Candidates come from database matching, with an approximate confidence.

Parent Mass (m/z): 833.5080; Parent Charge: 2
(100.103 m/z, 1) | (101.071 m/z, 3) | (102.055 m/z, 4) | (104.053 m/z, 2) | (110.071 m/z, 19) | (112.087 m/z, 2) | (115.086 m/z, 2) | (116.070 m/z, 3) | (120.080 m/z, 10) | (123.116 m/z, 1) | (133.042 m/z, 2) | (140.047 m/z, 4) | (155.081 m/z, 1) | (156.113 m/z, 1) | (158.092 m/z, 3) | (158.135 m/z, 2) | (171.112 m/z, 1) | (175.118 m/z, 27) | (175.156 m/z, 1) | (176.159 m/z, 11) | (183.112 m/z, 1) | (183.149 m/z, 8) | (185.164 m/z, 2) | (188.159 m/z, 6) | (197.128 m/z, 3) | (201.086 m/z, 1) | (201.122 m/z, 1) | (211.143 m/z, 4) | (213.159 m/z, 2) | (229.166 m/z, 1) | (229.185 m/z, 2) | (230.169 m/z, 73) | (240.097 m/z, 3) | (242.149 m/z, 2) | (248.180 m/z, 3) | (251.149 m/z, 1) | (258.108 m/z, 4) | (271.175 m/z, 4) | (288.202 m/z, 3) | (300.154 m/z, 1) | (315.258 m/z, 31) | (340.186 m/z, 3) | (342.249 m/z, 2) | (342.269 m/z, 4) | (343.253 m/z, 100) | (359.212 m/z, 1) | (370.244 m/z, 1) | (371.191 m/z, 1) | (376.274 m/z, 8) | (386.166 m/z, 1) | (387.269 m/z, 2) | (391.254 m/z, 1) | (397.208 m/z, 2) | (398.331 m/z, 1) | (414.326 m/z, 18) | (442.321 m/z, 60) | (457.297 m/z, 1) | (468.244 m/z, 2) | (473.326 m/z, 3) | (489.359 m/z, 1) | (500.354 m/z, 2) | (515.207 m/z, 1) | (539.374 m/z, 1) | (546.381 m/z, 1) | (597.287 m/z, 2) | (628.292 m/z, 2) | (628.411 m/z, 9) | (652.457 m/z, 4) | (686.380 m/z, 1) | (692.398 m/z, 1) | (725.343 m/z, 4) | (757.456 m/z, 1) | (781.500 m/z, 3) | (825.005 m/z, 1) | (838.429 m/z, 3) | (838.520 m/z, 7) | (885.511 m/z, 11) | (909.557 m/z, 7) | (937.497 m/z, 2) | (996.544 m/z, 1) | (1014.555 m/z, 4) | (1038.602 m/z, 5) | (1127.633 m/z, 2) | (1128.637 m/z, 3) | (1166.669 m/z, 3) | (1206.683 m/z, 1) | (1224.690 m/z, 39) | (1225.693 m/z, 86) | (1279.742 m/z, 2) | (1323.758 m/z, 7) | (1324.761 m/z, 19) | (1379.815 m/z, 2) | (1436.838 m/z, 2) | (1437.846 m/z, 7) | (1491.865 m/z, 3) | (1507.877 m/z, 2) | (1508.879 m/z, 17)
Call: [+229.1629]-LVPIEGAEQLVIR
Certainty: 99%
Also possible: none found
Modified residues: a TMT 6/10/11-plex tag on the N-terminus; Precursor mass error: -0.8 ppm; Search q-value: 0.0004; Protein match: cyclin-dependent kinase (NEMVEDRAFT_v1g241402, A7RXQ4); Position in protein: 375-387; Species: Nematostella vectensis; Neutral mass: 1665.001 Da; Residues the ladder does not order: none
What each peak is: y1 at 175.118, y2 at 288.202, y3 at 387.269, y4 at 500.354, y5 at 628.411, y6 at 757.456, y8 at 885.511, y9 at 1014.555, y10 at 1127.633, y11 at 1224.690, y12 at 1323.758, b1 at 343.253, b2 at 442.321, b3 at 539.374, b4 at 652.457, b5 at 781.500, b6 at 838.520, b7 at 909.557, b8 at 1038.602, b10 at 1279.742, y1-NH3 at 158.092, y2-NH3 at 271.175, y3-NH3 at 370.244, y9-H2O at 996.544, y11-H2O at 1206.683, a1 at 315.258, a2 at 414.326, int. PI-CO at 183.149, int. LV-CO at 185.164, int. VP at 197.128, int. AE at 201.086, int. PI at 211.143, int. LV at 213.159, int. EQ-H2O at 240.097, int. QL at 242.149, int. EQ at 258.108, int. IEG at 300.154, int. PIE at 340.186, int. EQL at 371.191, int. GAEQ at 386.166, int. PIEG at 397.208, int. PIEGA at 468.244, int. PIEGAE at 597.287, imm(Q) at 101.071, imm(E) at 102.055, imm(R-NH3) at 112.087, tag ion at 230.169

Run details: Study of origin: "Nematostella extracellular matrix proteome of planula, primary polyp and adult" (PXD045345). The sample was prepared from Nematostella vectensis. Sample details: material: decellularized mesoglea (extracellular matrix). Digested with trypsin. Mass spectrometer used: Q Exactive.